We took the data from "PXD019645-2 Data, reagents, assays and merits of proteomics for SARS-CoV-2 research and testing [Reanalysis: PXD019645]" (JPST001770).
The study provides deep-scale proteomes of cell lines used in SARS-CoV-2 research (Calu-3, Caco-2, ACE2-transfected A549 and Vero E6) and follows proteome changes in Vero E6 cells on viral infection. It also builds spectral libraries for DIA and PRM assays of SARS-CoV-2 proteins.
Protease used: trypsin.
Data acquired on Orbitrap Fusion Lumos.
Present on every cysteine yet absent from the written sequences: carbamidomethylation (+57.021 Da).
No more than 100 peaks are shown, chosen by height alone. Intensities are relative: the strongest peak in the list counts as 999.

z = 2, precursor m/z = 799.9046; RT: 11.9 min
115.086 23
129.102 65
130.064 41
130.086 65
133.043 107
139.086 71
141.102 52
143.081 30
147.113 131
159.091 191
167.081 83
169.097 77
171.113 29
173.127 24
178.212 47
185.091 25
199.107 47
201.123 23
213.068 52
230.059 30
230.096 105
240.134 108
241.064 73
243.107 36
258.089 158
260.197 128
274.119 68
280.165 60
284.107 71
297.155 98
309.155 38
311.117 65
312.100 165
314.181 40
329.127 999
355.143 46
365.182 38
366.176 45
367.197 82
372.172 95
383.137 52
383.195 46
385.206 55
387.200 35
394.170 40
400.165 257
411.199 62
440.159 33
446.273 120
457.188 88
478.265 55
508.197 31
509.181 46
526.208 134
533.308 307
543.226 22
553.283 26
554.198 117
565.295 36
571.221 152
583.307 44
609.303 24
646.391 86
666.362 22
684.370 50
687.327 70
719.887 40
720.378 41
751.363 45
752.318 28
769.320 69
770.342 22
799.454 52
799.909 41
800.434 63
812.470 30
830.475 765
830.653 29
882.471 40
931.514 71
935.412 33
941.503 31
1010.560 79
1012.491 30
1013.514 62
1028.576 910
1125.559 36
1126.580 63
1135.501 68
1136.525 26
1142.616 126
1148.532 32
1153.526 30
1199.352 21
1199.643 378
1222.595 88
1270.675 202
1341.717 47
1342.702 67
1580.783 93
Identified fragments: 329.127 is b3; 1028.576 is y9; 830.475 is y7; 1199.643 is y11; 533.308 is y4; 400.165 is b4; 1270.675 is y12; 159.091 is immonium W; 258.089 is b2; 571.221 is b6; 147.113 is y1; 260.197 is y2; 1142.616 is y10; 446.273 is y3; 554.198 is b6-NH3; 240.134 is int(PAA); 133.043 is a1; 230.096 is a2; 297.155 is int(PAAG); 372.172 is a4; 457.188 is b5; 646.391 is y5; 167.081 is int(PS-H2O); 1010.560 is y9-H2O; 169.097 is int(PA); 931.514 is y8; 769.320 is b8; 274.119 is int(SW); 130.086 is y1-NH3; 129.102 is y1-H2O; 311.117 is b3-H2O; 411.199 is int(PAAGN); 385.206 is int(PSIS); 141.102 is int(PA-CO); 684.370 is int(PSISWL); 199.107 is int(PT); 1341.717 is y13; 583.307 is int(PTPSIS); 719.887 is y14++; 243.107 is int(AGN); 387.200 is int(ISW); 935.412 is b10-H2O; 143.081 is int(AA); 812.470 is y7-H2O; 1153.526 is b12; 171.113 is int(PT-CO); 185.091 is int(PS); 173.127 is int(SI-CO); 115.086 is int(AA-CO); 201.123 is int(SI)
Peptide call: CPAAGNPTPSISWLK, 99%
Molecular formula: C71H111N19O21S; Calculated monoisotopic mass: 1597.7923 Da; Mass error: +1.5 ppm; Explained intensity: 74%; Bonds covered: 13 of 14; Neutral mass: 1597.795 Da; Order not shown by the fragments: P9-S10